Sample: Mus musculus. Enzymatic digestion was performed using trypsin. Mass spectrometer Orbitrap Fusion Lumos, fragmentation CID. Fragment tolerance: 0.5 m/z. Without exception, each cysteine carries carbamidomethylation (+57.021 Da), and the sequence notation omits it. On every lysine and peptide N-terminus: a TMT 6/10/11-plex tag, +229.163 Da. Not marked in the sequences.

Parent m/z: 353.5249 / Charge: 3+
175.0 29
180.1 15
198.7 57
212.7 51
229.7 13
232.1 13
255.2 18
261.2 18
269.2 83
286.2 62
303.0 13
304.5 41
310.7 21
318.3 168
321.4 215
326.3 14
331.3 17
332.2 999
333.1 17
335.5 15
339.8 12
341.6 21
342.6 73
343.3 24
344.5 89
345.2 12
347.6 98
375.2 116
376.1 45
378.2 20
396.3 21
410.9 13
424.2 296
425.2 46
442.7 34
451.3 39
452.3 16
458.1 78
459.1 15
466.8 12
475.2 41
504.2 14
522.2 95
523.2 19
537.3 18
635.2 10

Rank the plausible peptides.
GHLM(+15.99)AER (confident, 98%)

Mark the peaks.
ion	m/z
y(1)	175.0
b(2)++	212.7
b(3)++	269.2
y(5)++	318.3
b(4)++	342.6
prec-H2O+++	347.6
y(3)	375.2
a(2)	396.3
b(2)	424.2
b(2) isotope	425.2
b(6)++	442.7
y(4)	522.2
y(4) isotope	523.2

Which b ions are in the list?
b2, b3, b4 and b6.

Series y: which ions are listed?
y1, y3, y4 and y5.

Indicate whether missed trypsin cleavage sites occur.
No missed cleavages.

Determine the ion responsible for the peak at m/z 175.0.
The peak at m/z 175.0 is the ion y(1), which here means the last residue (R), charge 1+.